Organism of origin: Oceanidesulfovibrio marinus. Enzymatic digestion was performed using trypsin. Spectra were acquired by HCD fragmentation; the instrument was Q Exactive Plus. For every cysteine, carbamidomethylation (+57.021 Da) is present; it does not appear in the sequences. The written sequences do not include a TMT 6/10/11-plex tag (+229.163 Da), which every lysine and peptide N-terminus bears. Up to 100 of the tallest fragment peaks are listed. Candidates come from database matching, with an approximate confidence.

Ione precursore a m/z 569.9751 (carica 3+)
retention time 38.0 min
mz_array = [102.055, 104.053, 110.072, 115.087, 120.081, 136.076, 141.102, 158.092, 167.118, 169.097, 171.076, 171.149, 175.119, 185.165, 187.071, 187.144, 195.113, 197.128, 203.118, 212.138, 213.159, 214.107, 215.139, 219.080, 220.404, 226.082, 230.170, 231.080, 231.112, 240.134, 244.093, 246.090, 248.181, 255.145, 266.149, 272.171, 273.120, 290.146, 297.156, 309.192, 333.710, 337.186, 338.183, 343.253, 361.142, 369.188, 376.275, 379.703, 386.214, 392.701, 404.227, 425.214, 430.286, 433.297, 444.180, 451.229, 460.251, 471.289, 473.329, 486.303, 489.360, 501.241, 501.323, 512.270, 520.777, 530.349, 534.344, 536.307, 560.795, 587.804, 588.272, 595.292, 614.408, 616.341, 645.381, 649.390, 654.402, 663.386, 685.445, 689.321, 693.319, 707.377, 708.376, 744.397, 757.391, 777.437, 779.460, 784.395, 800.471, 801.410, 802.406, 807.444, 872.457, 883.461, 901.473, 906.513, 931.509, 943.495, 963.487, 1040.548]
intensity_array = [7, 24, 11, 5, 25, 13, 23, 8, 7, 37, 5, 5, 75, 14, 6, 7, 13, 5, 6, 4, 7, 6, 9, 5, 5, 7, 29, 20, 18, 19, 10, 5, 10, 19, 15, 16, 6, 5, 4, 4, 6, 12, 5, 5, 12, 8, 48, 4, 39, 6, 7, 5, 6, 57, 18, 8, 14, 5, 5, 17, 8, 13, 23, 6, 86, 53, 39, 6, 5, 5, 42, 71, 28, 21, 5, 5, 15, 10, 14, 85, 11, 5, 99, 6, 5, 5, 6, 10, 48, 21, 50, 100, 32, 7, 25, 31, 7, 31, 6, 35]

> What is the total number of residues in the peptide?
It has 13 residues.

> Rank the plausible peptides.
YSDIVVLTSDNPR
Assignment confidence: 99%
Not ruled out: none close

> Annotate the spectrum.
* 136.076 = imm Y
* 158.092 = y1-NH3+
* 175.119 = y1+
* 230.170 = intact tag
* 255.145 = y2-NH3+
* 272.171 = y2+
* 369.188 = y3-NH3+
* 386.214 = y3+
* 392.701 = y7-H2O++
* 501.241 = y4+
* 588.272 = y5+
* 595.292 = b3+
* 689.321 = y6+
* 708.376 = b4+
* 784.395 = y7-H2O+
* 802.406 = y7+
* 807.444 = b5+
* 883.461 = y8-H2O+
* 901.473 = y8+
* 906.513 = b6+

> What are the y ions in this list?
y1, y2, y3, y4, y5, y6, y7 and y8.

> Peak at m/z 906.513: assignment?
mz=906.513; ion=b6+; description=the first 6 residues (YSDIVV), charge 1+

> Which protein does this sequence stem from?
UDP-N-acetylmuramoyl-L-alanyl-D-glutamate--2,6-diaminopimelate ligase (murE, A0ABX6NE43), residues 406 to 418.

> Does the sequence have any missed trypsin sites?
No site was missed.